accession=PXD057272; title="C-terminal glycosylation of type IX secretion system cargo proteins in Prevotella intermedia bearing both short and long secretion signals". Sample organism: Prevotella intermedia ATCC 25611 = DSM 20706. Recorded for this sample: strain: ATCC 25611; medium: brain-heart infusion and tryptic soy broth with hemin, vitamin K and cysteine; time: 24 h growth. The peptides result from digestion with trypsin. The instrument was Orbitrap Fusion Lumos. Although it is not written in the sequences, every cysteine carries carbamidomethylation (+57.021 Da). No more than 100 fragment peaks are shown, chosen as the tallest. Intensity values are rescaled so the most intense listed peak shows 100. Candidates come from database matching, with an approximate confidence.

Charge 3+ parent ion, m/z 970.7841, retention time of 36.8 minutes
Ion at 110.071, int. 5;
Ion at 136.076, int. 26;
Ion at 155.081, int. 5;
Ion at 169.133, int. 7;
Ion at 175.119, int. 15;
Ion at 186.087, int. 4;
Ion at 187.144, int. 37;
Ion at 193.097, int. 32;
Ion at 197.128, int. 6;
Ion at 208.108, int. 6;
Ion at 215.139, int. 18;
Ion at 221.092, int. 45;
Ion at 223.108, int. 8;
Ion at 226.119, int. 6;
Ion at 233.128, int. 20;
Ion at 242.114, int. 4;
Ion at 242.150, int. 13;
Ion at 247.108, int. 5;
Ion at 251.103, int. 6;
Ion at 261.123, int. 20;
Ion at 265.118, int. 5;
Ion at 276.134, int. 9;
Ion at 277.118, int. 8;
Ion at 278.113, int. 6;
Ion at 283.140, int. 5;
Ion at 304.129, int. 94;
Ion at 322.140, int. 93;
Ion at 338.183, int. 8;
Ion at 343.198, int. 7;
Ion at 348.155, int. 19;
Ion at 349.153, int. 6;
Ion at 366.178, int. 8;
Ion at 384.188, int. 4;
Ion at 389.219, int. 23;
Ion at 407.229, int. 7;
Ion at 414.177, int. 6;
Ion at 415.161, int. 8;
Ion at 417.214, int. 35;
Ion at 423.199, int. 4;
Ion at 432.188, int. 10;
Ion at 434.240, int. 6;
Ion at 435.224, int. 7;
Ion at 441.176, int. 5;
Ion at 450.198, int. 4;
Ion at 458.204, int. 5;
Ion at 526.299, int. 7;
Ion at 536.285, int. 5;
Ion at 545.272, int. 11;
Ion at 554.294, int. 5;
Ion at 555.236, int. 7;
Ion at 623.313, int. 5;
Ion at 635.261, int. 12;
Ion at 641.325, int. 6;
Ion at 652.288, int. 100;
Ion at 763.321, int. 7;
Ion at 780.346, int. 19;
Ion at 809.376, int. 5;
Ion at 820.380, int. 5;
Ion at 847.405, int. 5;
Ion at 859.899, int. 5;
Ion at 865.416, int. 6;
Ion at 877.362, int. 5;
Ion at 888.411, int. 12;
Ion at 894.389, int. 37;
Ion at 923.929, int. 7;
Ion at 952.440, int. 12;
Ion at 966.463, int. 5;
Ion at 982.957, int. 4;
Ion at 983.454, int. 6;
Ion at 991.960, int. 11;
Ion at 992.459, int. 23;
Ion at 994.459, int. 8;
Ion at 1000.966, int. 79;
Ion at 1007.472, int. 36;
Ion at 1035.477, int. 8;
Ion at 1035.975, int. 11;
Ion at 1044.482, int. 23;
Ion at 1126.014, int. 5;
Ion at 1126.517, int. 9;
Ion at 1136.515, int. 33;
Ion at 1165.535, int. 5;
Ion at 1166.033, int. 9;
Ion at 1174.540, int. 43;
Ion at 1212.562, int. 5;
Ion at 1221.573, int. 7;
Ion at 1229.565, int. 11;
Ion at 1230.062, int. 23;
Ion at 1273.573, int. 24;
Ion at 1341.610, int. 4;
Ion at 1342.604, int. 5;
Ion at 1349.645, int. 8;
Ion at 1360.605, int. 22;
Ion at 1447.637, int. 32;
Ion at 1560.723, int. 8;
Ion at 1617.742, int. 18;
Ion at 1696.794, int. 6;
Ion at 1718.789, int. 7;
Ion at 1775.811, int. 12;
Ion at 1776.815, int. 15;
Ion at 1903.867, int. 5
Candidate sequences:
1. GYTIQPYSPGAGTGLSSHELNQPGCYR 99%
Calculated mass: 2909.3403 Da
Precursor mass error: -3.4 ppm
Explained intensity: 83%
Bond coverage: 23 of 26
Source protein: Isoleucine--tRNA ligase (ileS, A0AAD1BKA8)
Residues: 182-208
Protein's organism: Prevotella intermedia
Observed mass: 2909.330 Da
Residues whose order the peaks leave open: G1-Y2, P9-G10, G24-C25
Annotation: y1 +R (175.119), y2 +Y (338.183), y4 +GC (555.236), y5 +P (652.288), y6 +Q (780.346), y7 +N (894.389), y9 +EL (1136.515), y10 +H (1273.573), y11 +S (1360.605), y12 +S (1447.637), y13 +L (1560.723), y14 +G (1617.742), y14++ (809.376), y15 +T (1718.789), y15++ (859.899), y16 +G (1775.811), y16++ (888.411), y17++ +A (923.929), y19++ +PG (1000.966), y20++ +S (1044.482), y21++ +Y (1126.014), y22++ +P (1174.540), b2 +GY (221.092), b3 +T (322.140), b4 +I (435.224), b19 (1903.867), b19++ (952.440), y5-NH3 (635.261), y6-NH3 (763.321), y7-NH3 (877.362), y11-H2O (1342.604), y19-H2O++ (991.960), y19-NH3++ (992.459), y20-H2O++ (1035.477), y20-NH3++ (1035.975), y22-H2O++ (1165.535), y22-NH3++ (1166.033), y23-H2O++ (1229.565), y23-NH3++ (1230.062), b3-H2O (304.129), b4-H2O (417.214), b5-H2O (545.272), a2 (193.097), a4 (407.229), internal PG (155.081), internal GAG (186.087), internal TI-CO (187.144), internal TI-H2O (197.128), internal TI (215.139), internal YS-CO (223.108), internal QP (226.119), internal PY-CO (233.128), internal SPG (242.114), internal IQ (242.150), internal YT-H2O (247.108), internal YS (251.103), internal PY (261.123), internal YT (265.118), internal QPG (283.140), internal TIQ (343.198), internal PYS (348.155), internal PGAGT (384.188), internal SSHE (441.176), immonium H (110.071), immonium Y (136.076), y21++ iso1 (1126.517), y16 iso1 (1776.815)